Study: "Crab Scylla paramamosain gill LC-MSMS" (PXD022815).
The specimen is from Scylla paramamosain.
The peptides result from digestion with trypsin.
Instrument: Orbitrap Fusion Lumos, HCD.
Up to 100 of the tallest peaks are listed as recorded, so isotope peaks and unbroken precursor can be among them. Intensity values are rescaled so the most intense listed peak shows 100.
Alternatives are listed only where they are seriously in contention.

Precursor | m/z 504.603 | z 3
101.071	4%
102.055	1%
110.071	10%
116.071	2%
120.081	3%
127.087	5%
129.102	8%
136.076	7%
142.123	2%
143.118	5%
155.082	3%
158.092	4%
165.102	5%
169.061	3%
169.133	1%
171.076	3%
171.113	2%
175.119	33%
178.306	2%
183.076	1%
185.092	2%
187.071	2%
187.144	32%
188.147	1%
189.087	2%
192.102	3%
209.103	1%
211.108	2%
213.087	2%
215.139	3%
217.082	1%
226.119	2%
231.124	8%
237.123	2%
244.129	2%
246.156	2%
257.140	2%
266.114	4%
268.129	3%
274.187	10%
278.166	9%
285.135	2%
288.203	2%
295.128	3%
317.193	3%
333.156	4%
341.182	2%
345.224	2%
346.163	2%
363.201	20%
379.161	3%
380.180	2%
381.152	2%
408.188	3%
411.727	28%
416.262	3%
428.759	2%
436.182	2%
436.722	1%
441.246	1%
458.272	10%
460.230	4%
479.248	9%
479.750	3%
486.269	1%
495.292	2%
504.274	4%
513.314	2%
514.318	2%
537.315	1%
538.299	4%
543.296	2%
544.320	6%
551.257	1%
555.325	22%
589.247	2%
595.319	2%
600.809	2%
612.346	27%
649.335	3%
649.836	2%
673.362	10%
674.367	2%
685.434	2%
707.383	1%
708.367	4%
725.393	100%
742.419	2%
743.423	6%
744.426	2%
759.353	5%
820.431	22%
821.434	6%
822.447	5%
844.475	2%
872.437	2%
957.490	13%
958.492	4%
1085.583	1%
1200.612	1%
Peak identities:
- 175.119: y1
- 246.156: y2
- 317.193: y3
- 416.262: y4
- 544.320: y5
- 673.362: y6
- 820.431: y7
- 957.490: y8
- 479.248: y8++
- 1085.583: y9
- 543.296: y9++
- 1200.612: y10
- 600.809: y10++
- 649.335: y11++
- 215.139: b2
- 158.092: y1-NH3
- 187.144: a2
- 341.182: PDK internal
- 101.071: Imm-Q
- 102.055: Imm-E
- 110.071: Imm-H
- 120.081: Imm-F
- 188.147: a2 iso1
- 479.750: y8++ iso1
- 649.836: y11++ iso1
- 674.367: y6 iso1
- 821.434: y7 iso1
- 958.492: y8 iso1
What it could be:
  TLPDKHFEQVAAR: secure
Bonds covered: 11 of 12; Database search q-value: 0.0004; Precursor neutral mass: 1510.787 Da